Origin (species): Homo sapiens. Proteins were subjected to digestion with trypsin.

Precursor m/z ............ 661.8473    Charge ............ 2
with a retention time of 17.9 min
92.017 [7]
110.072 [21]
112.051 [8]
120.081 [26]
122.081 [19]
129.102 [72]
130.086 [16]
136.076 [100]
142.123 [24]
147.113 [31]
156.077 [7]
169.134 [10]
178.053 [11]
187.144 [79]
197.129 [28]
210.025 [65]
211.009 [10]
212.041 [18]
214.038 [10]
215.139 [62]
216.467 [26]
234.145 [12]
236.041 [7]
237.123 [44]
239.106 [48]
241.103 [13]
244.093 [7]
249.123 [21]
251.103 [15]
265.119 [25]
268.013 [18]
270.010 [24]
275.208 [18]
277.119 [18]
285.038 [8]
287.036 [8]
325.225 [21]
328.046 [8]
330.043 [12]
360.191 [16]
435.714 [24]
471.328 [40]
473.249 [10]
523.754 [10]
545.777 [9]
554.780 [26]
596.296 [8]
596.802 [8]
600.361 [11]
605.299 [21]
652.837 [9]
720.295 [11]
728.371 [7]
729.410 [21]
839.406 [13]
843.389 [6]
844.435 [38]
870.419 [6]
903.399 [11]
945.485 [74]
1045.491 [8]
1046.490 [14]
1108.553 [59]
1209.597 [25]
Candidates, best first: {"ITYTDEEPVKK": 0.99}
PTMs: none; Elemental formula: C59H95N13O21; Calculated monoisotopic mass: 1321.6765 Da; Matched intensity: 59%; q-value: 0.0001; From protein: Heterogeneous nuclear ribonucleoprotein D-like (HNRNPDL, O14979); Location: 279-289; Peptide ends: one end was not made by the enzyme
Annotation:
| m/z | ion |
|---|---|
| 136.076 | imm Y |
| 187.144 | a2 |
| 945.485 | y8 |
| 129.102 | y1-18 |
| 215.139 | b2 |
| 1108.553 | y9 |
| 237.123 | int TY-28 |
| 471.328 | y4 |
| 844.435 | y7 |
| 147.113 | y1 |
| 197.129 | b2-18 |
| 554.780 | y9^2 |
| 1209.597 | y10 |
| 265.119 | int TY |
| 325.225 | int PVK |
| 729.410 | y6 |
| 605.299 | y10^2 |
| 275.208 | y2 |
| 130.086 | y1-17 |
| 360.191 | b3-18 |
| 473.249 | y8^2 |
| 545.777 | y9-18^2 |
| 652.837 | prec-18^2 |
| 596.802 | y10-18^2 isotope |
| 596.296 | y10-18^2 |